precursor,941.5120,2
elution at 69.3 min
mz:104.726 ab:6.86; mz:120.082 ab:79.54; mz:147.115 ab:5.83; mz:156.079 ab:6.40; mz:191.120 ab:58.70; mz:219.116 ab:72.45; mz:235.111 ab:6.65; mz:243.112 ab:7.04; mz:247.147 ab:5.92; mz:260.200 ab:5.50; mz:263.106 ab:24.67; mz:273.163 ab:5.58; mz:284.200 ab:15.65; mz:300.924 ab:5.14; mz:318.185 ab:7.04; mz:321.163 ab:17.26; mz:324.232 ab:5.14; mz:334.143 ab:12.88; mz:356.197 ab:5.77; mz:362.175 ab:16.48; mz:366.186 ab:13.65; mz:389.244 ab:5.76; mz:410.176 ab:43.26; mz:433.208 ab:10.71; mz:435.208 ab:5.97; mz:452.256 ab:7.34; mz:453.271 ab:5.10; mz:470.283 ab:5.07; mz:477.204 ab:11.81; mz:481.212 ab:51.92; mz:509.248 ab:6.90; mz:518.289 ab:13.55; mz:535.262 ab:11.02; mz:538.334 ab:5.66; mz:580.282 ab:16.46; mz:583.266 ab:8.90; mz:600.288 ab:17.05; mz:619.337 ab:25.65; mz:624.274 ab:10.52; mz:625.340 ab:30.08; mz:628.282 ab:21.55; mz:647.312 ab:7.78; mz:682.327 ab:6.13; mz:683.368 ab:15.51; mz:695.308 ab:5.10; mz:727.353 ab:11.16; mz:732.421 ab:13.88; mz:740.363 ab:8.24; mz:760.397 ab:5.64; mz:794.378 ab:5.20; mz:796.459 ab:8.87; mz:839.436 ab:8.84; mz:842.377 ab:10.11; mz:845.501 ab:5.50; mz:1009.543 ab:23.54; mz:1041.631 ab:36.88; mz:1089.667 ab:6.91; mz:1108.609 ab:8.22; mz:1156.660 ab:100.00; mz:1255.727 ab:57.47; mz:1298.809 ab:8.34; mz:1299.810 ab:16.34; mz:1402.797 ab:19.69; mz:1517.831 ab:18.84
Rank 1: LGIIDDFVGIVDPATLSH
Estimated probability: 99%
Modified residues: none; Error: +11.2 ppm; Matched intensity: 20%; Backbone bonds with an ion: 9 of 17; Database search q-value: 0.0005; Order not fixed by the main ion series: L1-I3, I4-F7, G9-I10, P13-T15
Annotated peaks:
- Imm-F, 120.08
- y1, 156.08
- y2, 243.11
- b3, 284.20
- y3, 356.20
- y12-H2O(2+), 619.34
- y6, 625.34
- y7, 740.36
- y8, 839.44
- y10, 1009.54
- y11, 1108.61

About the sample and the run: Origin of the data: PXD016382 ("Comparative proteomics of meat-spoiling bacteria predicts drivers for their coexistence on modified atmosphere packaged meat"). Experimental condition: material: bacterial cells; medium: meat simulation medium; time: exponential growth phase. Digestion enzyme: trypsin. The mass spectrometer used was Q Exactive HF-X, with HCD as the fragmentation method.